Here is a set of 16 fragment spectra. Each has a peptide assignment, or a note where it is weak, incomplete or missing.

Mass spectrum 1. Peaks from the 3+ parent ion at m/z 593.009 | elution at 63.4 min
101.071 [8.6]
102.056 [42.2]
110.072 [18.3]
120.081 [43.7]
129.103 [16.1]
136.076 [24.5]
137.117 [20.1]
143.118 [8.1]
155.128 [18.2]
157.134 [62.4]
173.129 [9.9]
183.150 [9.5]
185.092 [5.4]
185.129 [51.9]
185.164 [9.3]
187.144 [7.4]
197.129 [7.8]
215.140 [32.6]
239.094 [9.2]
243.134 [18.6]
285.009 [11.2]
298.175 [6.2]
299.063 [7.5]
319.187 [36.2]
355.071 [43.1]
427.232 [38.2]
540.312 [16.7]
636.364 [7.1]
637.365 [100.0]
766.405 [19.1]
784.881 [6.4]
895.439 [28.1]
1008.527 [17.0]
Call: AILTTIGVLEEPLGNAR[Label:13C(6)15N(4)] - good, 90%
Modifications: a heavy SILAC label on R17; Monoisotopic mass: 1776.0021 Da; Neutral mass: 1776.005 Da
Fragment assignments: 102.056 -> immonium E, 157.134 -> a2, 185.129 -> b2, 187.144 -> internal LT-CO, 197.129 -> internal LT-H2O, 215.140 -> internal LT, 243.134 -> internal LE, 319.187 -> y6(2+), 427.232 -> y4, 540.312 -> y5, 637.365 -> y6, 766.405 -> y7, 895.439 -> y8, 1008.527 -> y9

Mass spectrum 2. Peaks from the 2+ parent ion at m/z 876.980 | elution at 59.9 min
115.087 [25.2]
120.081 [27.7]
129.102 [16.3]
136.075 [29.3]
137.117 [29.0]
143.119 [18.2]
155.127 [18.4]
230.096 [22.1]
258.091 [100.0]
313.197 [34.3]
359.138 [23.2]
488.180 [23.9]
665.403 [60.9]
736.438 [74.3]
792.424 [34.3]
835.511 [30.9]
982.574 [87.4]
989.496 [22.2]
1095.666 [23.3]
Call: GLPC[Carbamidomethyl]TELFVAPVGVASK[Label:13C(6)15N(2)] - good, 90%
Modifications: carbamidomethylation on C4 and a heavy SILAC label on K17; Monoisotopic mass: 1751.9371 Da; Neutral mass: 1751.945 Da
Fragment assignments: 120.081 -> immonium F, 137.117 -> y1-H2O, 143.119 -> a2, 155.127 -> y1, 230.096 -> internal PC[Carbamidomethyl]-CO, 258.091 -> internal PC[Carbamidomethyl], 313.197 -> y3, 359.138 -> internal PC[Carbamidomethyl]T, 488.180 -> internal PC[Carbamidomethyl]TE, 665.403 -> y7, 736.438 -> y8, 835.511 -> y9, 982.574 -> y10, 1095.666 -> y11

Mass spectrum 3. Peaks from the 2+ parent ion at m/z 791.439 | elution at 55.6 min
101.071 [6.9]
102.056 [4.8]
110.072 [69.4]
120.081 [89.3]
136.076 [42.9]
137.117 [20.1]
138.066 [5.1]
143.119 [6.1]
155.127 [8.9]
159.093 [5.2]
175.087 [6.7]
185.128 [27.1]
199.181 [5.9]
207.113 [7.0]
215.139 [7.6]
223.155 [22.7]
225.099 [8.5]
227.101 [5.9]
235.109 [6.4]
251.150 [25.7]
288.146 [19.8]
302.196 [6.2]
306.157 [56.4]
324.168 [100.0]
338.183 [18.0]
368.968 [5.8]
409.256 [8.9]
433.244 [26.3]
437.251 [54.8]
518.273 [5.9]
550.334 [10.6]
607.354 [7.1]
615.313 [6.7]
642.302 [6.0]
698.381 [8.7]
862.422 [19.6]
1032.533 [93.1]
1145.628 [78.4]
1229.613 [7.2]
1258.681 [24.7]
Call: VSHLLGINVTDFTR[Label:13C(6)15N(4)] - firm, 99%
Modifications: a heavy SILAC label on R14; Monoisotopic mass: 1580.8550 Da; Neutral mass: 1580.863 Da
Fragment assignments: 110.072 -> immonium H, 120.081 -> immonium F, 185.128 -> y1, 223.155 -> internal HL-CO, 225.099 -> internal SH, 251.150 -> internal HL, 306.157 -> b3-H2O, 324.168 -> b3, 338.183 -> internal SHL, 409.256 -> a4, 433.244 -> y3, 437.251 -> b4, 550.334 -> b5, 607.354 -> b6, 698.381 -> y12(2+), 862.422 -> y7, 1032.533 -> y9, 1145.628 -> y10, 1258.681 -> y11

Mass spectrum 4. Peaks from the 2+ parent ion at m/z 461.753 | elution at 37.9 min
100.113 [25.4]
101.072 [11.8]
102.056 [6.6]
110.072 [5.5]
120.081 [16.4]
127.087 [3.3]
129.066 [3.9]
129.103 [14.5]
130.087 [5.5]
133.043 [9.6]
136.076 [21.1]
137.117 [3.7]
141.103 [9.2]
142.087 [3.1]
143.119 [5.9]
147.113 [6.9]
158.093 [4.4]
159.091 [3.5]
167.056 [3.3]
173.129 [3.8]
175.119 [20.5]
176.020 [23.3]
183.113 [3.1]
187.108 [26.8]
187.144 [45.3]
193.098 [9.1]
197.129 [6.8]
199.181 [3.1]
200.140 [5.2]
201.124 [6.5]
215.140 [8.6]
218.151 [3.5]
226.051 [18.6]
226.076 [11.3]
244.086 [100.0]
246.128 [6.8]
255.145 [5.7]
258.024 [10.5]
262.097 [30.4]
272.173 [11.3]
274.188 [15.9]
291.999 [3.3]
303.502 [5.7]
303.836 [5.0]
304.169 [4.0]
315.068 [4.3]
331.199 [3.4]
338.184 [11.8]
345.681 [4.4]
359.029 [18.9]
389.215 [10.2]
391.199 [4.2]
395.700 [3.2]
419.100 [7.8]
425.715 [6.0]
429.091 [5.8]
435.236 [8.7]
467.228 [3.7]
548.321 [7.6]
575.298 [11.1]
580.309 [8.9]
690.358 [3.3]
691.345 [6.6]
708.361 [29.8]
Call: TLQLEYR - good, 90%
Modifications: none; Monoisotopic mass: 921.4920 Da; Neutral mass: 921.491 Da
Fragment assignments: 101.072 -> immonium Q, 102.056 -> immonium E, 136.076 -> immonium Y, 158.093 -> y1-NH3, 175.119 -> y1, 187.144 -> a2, 197.129 -> b2-H2O, 215.140 -> b2, 338.184 -> y2, 345.681 -> y5-H2O(2+), 467.228 -> y3, 580.309 -> y4, 690.358 -> y5-H2O, 691.345 -> y5-NH3, 708.361 -> y5

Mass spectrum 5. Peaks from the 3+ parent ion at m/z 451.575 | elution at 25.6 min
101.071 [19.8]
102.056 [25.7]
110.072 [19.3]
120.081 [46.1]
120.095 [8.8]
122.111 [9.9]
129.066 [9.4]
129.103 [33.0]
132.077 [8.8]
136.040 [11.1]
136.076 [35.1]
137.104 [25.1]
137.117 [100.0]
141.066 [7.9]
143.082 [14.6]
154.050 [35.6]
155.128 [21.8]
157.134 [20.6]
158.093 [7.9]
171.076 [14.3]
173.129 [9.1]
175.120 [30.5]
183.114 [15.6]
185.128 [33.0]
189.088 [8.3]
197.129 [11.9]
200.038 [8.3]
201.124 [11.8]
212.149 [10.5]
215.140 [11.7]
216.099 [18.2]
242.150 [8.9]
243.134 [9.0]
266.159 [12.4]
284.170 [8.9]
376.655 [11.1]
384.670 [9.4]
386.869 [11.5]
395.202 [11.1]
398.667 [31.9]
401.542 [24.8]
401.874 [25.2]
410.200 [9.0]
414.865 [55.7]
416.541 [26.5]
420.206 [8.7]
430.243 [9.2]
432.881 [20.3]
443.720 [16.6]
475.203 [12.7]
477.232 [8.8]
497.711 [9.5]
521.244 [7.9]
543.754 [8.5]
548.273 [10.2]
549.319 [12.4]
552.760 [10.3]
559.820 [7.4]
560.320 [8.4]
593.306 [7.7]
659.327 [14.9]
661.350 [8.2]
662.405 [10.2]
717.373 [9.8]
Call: SM[Oxidation]TNLQIK[Label:13C(6)15N(2)]EEK[Label:13C(6)15N(2)] - fair, 80%; or anything else - speculative, 20%
Neutral mass: 1351.703 Da
Fragment assignments: 101.071 -> immonium Q, 102.056 -> immonium E, 137.117 -> y1-H2O, 155.128 -> y1, 171.076 -> b2-CH4SO, 266.159 -> y2-H2O, 284.170 -> y2, 395.202 -> y3-H2O, 430.243 -> precursor-CH4SO(3+), 549.319 -> y4, 559.820 -> y9(2+), 560.320 -> y9(2+)+i, 662.405 -> y5

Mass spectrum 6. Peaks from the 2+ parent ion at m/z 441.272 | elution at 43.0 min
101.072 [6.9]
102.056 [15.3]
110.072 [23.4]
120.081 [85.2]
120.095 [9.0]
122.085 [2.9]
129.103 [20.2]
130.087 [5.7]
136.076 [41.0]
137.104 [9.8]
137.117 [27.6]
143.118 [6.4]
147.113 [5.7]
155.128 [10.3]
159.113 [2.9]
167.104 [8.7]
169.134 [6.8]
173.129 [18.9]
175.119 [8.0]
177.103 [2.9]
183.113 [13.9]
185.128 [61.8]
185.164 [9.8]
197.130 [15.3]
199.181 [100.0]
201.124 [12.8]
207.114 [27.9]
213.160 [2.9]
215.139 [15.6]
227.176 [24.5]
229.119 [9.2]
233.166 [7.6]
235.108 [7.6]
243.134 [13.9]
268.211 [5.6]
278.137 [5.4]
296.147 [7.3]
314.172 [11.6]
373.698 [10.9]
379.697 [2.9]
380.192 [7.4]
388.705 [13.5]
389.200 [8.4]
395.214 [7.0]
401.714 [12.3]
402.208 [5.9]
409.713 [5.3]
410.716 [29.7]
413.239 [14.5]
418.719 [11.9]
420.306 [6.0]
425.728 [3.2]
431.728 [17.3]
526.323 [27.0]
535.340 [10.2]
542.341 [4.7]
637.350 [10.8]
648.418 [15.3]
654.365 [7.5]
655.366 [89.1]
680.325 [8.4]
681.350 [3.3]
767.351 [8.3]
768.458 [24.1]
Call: LLEIVER[Label:13C(6)15N(4)] - firm, 99%
Modifications: a heavy SILAC label on R7; Monoisotopic mass: 880.5257 Da; Neutral mass: 880.529 Da
Fragment assignments: 102.056 -> immonium E, 185.128 -> y1, 199.181 -> a2, 227.176 -> b2, 314.172 -> y2, 413.239 -> y3, 526.323 -> y4, 637.350 -> y5-H2O, 655.366 -> y5, 768.458 -> y6

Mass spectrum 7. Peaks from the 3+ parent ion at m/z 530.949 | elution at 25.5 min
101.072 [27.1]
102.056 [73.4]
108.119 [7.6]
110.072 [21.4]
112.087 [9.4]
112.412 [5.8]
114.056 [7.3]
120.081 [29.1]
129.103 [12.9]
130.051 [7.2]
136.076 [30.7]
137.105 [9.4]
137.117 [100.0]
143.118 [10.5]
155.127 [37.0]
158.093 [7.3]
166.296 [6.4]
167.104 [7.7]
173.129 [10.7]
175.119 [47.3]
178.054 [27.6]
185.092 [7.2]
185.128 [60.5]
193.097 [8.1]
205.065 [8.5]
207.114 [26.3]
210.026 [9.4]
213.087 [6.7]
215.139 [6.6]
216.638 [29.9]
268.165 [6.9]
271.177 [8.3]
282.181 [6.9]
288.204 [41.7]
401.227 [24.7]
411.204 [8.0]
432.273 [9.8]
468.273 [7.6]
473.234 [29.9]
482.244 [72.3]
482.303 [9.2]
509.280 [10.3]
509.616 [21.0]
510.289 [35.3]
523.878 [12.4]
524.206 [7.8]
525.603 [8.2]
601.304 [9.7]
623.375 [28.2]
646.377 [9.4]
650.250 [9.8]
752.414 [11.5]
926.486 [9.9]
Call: TR[Label:13C(6)15N(4)]LELEENQM[Oxidation]K[Label:13C(6)15N(2)]R[Label:13C(6)15N(4)] - fair, 75%; or anything else - speculative, 25%
Neutral mass: 1589.825 Da
Fragment assignments: 101.072 -> immonium Q, 102.056 -> immonium E, 185.128 -> y1, 268.165 -> b2, 411.204 -> y6-H2O(2+), 468.273 -> y3, 509.616 -> precursor-CH4SO(3+), 510.289 -> b4, 623.375 -> b5, 646.377 -> y5-CH4SO, 752.414 -> b6

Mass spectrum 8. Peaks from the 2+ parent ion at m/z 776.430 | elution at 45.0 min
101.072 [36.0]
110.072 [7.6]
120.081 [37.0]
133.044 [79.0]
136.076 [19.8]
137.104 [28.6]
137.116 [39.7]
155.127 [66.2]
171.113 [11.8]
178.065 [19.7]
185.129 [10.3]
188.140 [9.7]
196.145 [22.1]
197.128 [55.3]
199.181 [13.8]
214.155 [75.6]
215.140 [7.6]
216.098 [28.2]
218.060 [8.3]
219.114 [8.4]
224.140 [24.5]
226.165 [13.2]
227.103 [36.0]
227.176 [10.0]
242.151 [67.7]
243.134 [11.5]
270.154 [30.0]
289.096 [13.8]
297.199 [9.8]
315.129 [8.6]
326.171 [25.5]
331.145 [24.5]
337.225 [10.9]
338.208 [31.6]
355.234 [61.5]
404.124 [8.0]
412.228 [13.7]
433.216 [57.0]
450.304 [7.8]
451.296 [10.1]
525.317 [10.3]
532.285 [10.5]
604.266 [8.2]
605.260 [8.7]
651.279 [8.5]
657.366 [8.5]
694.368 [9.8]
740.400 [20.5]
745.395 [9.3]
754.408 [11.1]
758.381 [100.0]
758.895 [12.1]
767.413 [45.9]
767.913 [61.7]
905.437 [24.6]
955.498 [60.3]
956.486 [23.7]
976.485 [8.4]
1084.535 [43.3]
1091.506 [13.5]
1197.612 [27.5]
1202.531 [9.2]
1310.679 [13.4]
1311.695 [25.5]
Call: QLLLESQSQLDAAK[Label:13C(6)15N(2)] - firm, 99%
Modifications: a heavy SILAC label on K14; Monoisotopic mass: 1550.8395 Da; Neutral mass: 1550.845 Da
Fragment assignments: 101.072 -> a1, 137.116 -> y1-H2O, 155.127 -> y1, 199.181 -> internal LL-CO, 214.155 -> a2, 215.140 -> internal LE-CO, 216.098 -> internal SQ, 224.140 -> b2-H2O, 226.165 -> y2, 227.176 -> internal LL, 242.151 -> b2, 243.134 -> internal LE, 297.199 -> y3, 337.225 -> b3-H2O, 338.208 -> b3-NH3, 355.234 -> b3, 412.228 -> y4, 450.304 -> b4-H2O, 451.296 -> b4-NH3, 525.317 -> y5, 740.400 -> y7, 767.413 -> precursor-H2O(2+), 767.913 -> precursor-NH3(2+), 955.498 -> y9, 1084.535 -> y10, 1197.612 -> y11, 1310.679 -> y12

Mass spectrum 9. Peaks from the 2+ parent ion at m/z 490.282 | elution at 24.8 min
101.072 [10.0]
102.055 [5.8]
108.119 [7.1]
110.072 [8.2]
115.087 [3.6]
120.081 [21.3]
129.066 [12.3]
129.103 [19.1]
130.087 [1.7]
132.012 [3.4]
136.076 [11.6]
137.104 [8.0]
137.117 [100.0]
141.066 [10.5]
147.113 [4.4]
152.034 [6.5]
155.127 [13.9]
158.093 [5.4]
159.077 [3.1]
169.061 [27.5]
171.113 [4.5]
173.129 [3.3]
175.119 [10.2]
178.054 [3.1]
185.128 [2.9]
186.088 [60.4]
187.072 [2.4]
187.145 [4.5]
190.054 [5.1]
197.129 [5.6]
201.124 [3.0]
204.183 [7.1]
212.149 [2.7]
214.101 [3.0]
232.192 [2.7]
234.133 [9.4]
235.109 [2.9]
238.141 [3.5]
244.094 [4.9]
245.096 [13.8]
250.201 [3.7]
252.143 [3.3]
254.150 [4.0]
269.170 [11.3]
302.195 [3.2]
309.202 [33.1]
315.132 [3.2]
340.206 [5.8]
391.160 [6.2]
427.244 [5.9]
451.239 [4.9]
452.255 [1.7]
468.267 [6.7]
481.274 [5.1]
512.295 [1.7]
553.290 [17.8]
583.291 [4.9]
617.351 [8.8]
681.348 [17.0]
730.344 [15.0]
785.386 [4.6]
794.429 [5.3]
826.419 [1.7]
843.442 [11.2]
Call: K[Label:13C(6)15N(2)]LFDQANK[Label:13C(6)15N(2)] - firm, 98%
Modifications: a heavy SILAC label on K1 and a heavy SILAC label on K8; Monoisotopic mass: 978.5469 Da; Neutral mass: 978.549 Da
Fragment assignments: 101.072 -> immonium Q, 120.081 -> immonium F, 137.117 -> y1-H2O, 155.127 -> y1, 232.192 -> b2-H2O, 250.201 -> b2, 252.143 -> y2-NH3, 269.170 -> y2, 340.206 -> y3, 451.239 -> y4-NH3, 468.267 -> y4, 481.274 -> precursor-H2O(2+), 512.295 -> b4, 583.291 -> y5, 826.419 -> y7-NH3, 843.442 -> y7

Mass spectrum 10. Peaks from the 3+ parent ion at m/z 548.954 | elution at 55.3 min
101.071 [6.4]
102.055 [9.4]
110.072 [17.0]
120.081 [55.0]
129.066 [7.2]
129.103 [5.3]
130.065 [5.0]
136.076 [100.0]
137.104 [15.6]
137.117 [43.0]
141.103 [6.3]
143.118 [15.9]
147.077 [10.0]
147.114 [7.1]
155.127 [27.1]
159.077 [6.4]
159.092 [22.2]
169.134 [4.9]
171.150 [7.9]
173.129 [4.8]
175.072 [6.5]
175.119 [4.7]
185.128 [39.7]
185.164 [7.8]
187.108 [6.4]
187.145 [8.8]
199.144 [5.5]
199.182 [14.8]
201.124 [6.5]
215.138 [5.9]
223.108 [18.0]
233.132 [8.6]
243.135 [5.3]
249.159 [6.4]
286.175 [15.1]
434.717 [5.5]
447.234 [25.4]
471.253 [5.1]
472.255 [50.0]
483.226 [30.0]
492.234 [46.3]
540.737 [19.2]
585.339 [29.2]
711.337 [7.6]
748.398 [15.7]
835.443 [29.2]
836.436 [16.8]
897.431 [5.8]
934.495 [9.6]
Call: SSDDK[Label:13C(6)15N(2)]GIVSYLWTR[Label:13C(6)15N(4)] - firm, 99%
Modifications: a heavy SILAC label on K5 and a heavy SILAC label on R14; Monoisotopic mass: 1643.8274 Da; Neutral mass: 1643.840 Da
Fragment assignments: 136.076 -> immonium Y, 147.077 -> a2, 159.092 -> immonium W, 175.072 -> b2, 185.128 -> y1, 187.108 -> internal VS, 286.175 -> y2, 472.255 -> y3, 585.339 -> y4, 711.337 -> b7, 748.398 -> y5, 835.443 -> y6, 897.431 -> b9, 934.495 -> y7

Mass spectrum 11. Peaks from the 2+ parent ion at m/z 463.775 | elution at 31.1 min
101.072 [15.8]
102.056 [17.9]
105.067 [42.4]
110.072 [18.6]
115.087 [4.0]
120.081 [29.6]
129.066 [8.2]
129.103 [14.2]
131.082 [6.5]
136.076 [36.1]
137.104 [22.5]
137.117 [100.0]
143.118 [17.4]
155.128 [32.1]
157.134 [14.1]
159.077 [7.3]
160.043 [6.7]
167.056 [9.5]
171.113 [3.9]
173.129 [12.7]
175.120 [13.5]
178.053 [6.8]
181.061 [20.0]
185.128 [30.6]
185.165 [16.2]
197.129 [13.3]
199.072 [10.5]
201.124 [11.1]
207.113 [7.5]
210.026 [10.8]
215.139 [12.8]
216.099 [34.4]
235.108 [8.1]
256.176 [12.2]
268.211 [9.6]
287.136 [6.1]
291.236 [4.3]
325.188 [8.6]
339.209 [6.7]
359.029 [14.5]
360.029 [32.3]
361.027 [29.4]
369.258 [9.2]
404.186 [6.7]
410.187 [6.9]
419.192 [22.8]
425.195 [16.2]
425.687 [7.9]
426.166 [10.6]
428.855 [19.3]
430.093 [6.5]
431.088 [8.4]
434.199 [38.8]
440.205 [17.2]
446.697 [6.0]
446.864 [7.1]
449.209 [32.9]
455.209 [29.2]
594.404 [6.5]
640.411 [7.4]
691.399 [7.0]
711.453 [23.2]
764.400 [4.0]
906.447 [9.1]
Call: SQAASILTK[Label:13C(6)15N(2)] - fair, 75%; or anything else - speculative, 25%
Neutral mass: 925.535 Da
Fragment assignments: 101.072 -> immonium Q, 137.117 -> y1-H2O, 155.128 -> y1, 199.072 -> b2-NH3, 216.099 -> b2, 256.176 -> y2, 287.136 -> b3, 369.258 -> y3, 640.411 -> y6, 711.453 -> y7

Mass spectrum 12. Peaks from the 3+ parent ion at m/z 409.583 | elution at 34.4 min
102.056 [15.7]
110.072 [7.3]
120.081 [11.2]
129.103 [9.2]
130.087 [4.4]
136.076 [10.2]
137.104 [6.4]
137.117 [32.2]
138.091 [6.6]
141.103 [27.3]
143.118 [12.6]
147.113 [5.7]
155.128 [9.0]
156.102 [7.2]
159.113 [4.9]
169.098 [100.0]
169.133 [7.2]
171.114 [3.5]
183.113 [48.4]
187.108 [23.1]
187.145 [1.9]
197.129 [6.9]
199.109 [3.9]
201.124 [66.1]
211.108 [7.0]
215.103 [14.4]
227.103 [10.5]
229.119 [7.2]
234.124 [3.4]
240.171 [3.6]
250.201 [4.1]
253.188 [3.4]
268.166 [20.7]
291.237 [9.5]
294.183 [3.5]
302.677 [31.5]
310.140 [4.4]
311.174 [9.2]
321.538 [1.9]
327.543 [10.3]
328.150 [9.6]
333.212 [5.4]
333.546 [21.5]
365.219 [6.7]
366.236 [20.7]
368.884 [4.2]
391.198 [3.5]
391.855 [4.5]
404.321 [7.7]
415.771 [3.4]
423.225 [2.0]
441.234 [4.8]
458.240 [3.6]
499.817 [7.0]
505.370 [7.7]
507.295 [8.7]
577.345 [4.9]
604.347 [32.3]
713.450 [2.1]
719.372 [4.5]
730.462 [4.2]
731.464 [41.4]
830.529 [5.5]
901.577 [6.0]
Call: EVPAVPETLK[Label:13C(6)15N(2)]K[Label:13C(6)15N(2)] - firm, 99%
Modifications: a heavy SILAC label on K10 and a heavy SILAC label on K11; Monoisotopic mass: 1225.7253 Da; Neutral mass: 1225.727 Da
Fragment assignments: 102.056 -> a1, 137.117 -> y1-H2O, 155.128 -> y1, 201.124 -> a2, 211.108 -> b2-H2O, 229.119 -> b2, 253.188 -> y4(2+), 268.166 -> internal VPA, 291.237 -> y2, 310.140 -> internal PET-H2O, 328.150 -> internal PET, 333.546 -> y9(3+), 365.219 -> internal PAVP, 366.236 -> y6(2+), 404.321 -> y3, 415.771 -> y7(2+), 441.234 -> internal PETL, 499.817 -> y9(2+), 505.370 -> y4, 577.345 -> internal PETLK[Label:13C(6)15N(2)], 713.450 -> y6-H2O, 731.464 -> y6, 830.529 -> y7, 901.577 -> y8

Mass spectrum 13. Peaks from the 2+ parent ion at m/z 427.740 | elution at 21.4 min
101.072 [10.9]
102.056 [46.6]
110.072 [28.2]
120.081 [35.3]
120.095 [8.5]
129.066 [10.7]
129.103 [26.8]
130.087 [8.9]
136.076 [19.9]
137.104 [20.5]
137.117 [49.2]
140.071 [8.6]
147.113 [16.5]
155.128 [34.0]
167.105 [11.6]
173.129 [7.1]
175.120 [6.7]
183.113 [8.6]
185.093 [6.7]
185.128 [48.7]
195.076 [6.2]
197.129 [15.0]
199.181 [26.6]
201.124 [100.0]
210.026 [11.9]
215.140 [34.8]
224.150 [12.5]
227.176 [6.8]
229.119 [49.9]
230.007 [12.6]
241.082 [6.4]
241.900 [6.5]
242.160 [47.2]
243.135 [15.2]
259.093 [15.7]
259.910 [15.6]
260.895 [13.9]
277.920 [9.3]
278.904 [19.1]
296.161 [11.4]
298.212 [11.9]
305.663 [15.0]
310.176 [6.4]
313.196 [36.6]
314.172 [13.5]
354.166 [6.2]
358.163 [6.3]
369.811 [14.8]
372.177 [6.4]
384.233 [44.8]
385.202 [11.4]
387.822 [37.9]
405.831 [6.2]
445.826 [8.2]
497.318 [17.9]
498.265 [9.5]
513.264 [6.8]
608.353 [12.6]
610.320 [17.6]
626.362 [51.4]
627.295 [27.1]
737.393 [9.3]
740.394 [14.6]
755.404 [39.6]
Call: VEEIAASK[Label:13C(6)15N(2)] - firm, 99%
Modifications: a heavy SILAC label on K8; Monoisotopic mass: 853.4636 Da; Neutral mass: 853.465 Da
Fragment assignments: 102.056 -> immonium E, 137.117 -> y1-H2O, 155.128 -> y1, 201.124 -> a2, 224.150 -> y2-H2O, 229.119 -> b2, 242.160 -> y2, 296.161 -> internal EIA-H2O, 313.196 -> y3, 314.172 -> internal EIA, 354.166 -> internal EEI-H2O, 358.163 -> b3, 372.177 -> internal EEI, 384.233 -> y4, 497.318 -> y5, 608.353 -> y6-H2O, 626.362 -> y6, 737.393 -> y7-H2O, 755.404 -> y7

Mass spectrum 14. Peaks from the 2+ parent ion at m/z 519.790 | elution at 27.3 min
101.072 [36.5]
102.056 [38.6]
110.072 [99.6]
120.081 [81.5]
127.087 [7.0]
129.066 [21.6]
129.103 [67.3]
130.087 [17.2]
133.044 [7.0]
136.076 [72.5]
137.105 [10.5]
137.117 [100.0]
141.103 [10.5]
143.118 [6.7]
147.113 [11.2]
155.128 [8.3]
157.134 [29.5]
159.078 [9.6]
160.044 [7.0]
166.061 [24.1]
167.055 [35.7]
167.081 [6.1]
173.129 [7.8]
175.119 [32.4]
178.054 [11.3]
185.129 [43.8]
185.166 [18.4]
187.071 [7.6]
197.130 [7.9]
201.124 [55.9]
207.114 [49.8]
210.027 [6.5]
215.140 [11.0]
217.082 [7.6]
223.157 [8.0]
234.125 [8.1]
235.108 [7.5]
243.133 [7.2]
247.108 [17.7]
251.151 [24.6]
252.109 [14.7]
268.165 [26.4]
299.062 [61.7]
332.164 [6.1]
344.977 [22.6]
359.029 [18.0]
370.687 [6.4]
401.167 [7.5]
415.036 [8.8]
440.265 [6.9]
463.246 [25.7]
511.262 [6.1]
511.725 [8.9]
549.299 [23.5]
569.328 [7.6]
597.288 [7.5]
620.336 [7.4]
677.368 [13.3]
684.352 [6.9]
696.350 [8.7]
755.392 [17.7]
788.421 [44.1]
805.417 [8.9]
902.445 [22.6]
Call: K[Label:13C(6)15N(2)]FADGEVVR[Label:13C(6)15N(4)] - fair, 75%; or anything else - speculative, 25%
Neutral mass: 1037.565 Da
Fragment assignments: 102.056 -> immonium E, 120.081 -> immonium F, 185.129 -> y1, 569.328 -> y5, 684.352 -> y6, 755.392 -> b7, 902.445 -> y8

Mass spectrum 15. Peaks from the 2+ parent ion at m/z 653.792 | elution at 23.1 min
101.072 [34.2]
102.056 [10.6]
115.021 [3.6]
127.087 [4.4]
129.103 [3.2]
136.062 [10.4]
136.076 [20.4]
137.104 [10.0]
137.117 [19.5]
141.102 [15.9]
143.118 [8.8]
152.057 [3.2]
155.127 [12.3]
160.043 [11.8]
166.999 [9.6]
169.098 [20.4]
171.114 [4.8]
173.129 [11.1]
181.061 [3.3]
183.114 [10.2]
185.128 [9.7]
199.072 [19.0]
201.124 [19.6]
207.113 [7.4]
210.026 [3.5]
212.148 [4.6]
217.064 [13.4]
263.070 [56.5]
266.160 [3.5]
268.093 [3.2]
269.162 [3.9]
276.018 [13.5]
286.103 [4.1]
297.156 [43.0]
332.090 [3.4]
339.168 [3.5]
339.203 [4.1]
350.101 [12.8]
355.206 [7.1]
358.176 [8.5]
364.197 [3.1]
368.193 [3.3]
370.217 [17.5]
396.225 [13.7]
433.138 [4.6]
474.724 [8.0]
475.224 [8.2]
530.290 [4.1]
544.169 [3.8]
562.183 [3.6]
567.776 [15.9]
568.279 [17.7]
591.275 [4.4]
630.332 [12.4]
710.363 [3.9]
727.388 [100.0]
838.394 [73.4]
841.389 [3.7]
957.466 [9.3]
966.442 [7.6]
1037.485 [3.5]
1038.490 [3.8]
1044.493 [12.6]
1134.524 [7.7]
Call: M[Oxidation]DSTEPPYSQK[Label:13C(6)15N(2)] - firm, 99%
Modifications: oxidation on M1 and a heavy SILAC label on K11; Monoisotopic mass: 1305.5638 Da; Neutral mass: 1305.569 Da
Fragment assignments: 101.072 -> immonium Q, 102.056 -> immonium E, 136.076 -> immonium Y, 137.117 -> y1-H2O, 155.127 -> y1, 199.072 -> b2-CH4SO, 263.070 -> b2, 266.160 -> y2-NH3, 286.103 -> b3-CH4SO, 332.090 -> b3-H2O, 350.101 -> b3, 358.176 -> internal PPY, 364.197 -> y6(2+), 370.217 -> y3, 433.138 -> b4-H2O, 562.183 -> b5-H2O, 630.332 -> y5, 710.363 -> y6-NH3, 727.388 -> y6, 957.466 -> y8, 1044.493 -> y9

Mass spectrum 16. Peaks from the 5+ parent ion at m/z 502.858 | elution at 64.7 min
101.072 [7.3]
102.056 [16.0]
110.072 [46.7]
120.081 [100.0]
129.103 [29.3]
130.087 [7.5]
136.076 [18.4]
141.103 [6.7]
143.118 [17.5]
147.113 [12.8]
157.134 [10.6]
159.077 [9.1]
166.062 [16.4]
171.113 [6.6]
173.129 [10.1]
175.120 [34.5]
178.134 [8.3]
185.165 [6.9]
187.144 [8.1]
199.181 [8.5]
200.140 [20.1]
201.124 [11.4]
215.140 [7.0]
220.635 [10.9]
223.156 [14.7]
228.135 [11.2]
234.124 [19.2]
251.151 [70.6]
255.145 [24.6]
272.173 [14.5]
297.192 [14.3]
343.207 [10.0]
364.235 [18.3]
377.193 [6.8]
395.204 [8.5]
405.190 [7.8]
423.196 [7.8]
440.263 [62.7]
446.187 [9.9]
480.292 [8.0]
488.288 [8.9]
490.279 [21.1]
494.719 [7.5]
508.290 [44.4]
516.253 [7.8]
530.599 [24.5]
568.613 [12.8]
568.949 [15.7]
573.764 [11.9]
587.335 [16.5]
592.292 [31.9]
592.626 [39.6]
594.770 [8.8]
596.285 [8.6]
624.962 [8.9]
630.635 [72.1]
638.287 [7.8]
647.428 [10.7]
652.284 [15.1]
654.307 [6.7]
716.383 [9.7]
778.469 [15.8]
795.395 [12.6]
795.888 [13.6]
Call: LHLSGIDANPNALFPPVEFPAPR plus a potassium ion in place of a proton (+37.956 Da), site not determined - tentative, 40%; or anything else - tentative, 60%
Neutral mass: 2509.254 Da
Fragment assignments: 102.056 -> immonium E, 110.072 -> immonium H, 120.081 -> immonium F, 143.118 -> internal GI-CO, 171.113 -> internal GI, 173.129 -> internal LS-CO, 175.120 -> y1, 201.124 -> internal LS, 220.635 -> y4(2+), 223.156 -> a2, 251.151 -> b2, 255.145 -> y2-NH3, 272.173 -> y2, 343.207 -> y3, 364.235 -> b3, 395.204 -> internal HLSG, 423.196 -> b8(2+), 440.263 -> y4, 480.292 -> a5, 490.279 -> b5-H2O, 508.290 -> b5, 587.335 -> y5

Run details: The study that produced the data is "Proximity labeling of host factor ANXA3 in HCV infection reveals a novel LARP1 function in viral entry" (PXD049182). The study looks for host proteins near annexin A3 (ANXA3) in hepatitis C virus-infected hepatoma cells, using BioID2 proximity labeling with SILAC quantification. ANXA3-BioID2 or BioID2-only cells, HCV-infected or uninfected, were biotin-labeled. SILAC-labeled Huh7.5 cells, biotin labeling, streptavidin pull-down of mixed light/heavy lysates, SDS-PAGE and in-gel trypsin digestion; nanoAcquity C18 60 min gradient, Q Exactive DDA top15 HCD. Recorded for this sample: organism: Homo sapiens; hepatitis C virus; strain: Huh7.5; material: cell lysate streptavidin pull-down; extract: biotinylated proteins, streptavidin enrichment, in-gel trypsin digest. The peptides come from proteins digested with trypsin. MS instrument: Q Exactive | fragmentation: HCD.